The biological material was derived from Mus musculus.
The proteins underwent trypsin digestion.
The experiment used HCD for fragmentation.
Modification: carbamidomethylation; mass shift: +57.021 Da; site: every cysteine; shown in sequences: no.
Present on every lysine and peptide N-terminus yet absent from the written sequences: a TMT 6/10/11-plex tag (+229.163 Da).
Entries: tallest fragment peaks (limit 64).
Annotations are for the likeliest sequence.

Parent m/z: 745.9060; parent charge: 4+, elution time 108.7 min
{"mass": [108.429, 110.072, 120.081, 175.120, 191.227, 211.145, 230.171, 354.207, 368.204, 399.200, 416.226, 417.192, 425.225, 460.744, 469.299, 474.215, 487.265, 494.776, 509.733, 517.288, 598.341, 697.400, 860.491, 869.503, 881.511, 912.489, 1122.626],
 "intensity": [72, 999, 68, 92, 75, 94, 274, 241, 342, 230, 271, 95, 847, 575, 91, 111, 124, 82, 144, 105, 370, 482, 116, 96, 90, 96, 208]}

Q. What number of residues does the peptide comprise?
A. It contains 23 residues.

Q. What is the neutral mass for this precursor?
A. With 1.00728 as the proton mass, (m/z − 1.00728) × 4 = 2979.595 Da.

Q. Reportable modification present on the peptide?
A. Yes, it has phosphorylation on S3.

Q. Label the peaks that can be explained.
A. immonium H = 110.072, y1+ = 175.120, internal PL = 211.145, whole tag = 230.171, b5-H3PO4++ = 368.204, y4-NH3+ = 399.200, y4+ = 416.226, b5++ = 417.192, b6-H3PO4++ = 425.225, b7-H3PO4++ = 460.744, b3-H3PO4+ = 469.299, b6++ = 474.215, y5+ = 487.265, b7++ = 509.733, b8-H3PO4++ = 517.288, b4-H3PO4+ = 598.341, y7+ = 697.400, y14-NH3++ = 860.491, y9+ = 912.489, y11+ = 1122.626

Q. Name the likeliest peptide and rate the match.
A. GLS[+79.9663]EHNALLQKEPLSQPLAPGSR
Match confidence: 99%

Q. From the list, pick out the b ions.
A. b5, b6 and b7.

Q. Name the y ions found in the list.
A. y1, y4, y5, y7, y9 and y11.

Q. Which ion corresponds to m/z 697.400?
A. m/z 697.400: y7+, the last 7 residues (PLAPGSR), charge 1+.

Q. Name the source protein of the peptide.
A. Voltage-dependent N-type calcium channel subunit alpha-1B (Cacna1b, O55017), residues 2219 to 2241.